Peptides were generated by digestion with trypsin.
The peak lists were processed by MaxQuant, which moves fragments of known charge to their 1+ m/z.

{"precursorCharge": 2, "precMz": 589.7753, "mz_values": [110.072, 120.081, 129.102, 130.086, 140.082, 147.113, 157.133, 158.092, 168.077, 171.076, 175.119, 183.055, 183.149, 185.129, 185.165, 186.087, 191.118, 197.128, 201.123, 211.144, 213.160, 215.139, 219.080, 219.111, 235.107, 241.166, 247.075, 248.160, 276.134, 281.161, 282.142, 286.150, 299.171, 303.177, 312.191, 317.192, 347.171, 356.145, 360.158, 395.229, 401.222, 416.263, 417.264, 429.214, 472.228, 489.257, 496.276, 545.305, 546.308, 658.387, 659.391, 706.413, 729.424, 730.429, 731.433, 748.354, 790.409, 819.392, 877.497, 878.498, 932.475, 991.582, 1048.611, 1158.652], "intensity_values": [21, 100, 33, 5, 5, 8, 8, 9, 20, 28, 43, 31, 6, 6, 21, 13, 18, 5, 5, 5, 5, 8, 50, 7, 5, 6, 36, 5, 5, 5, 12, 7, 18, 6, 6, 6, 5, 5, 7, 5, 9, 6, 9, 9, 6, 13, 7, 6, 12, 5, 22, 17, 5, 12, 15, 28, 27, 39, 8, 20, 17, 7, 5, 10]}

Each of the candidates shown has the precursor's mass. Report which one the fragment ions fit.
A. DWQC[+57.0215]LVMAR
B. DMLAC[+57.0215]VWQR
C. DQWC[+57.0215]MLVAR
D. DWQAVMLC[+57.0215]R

B fits best.

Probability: 0.99
Peaks accounted for: 219.080 = a2 | 175.119 = y1 | 819.392 = y6 | 247.075 = b2 | 748.354 = y5 | 932.475 = y7 | 489.257 = y3 | 158.092 = y1-NH3 | 360.158 = b3 | 286.150 = y2-NH3 | 472.228 = y3-NH3 | 303.177 = y2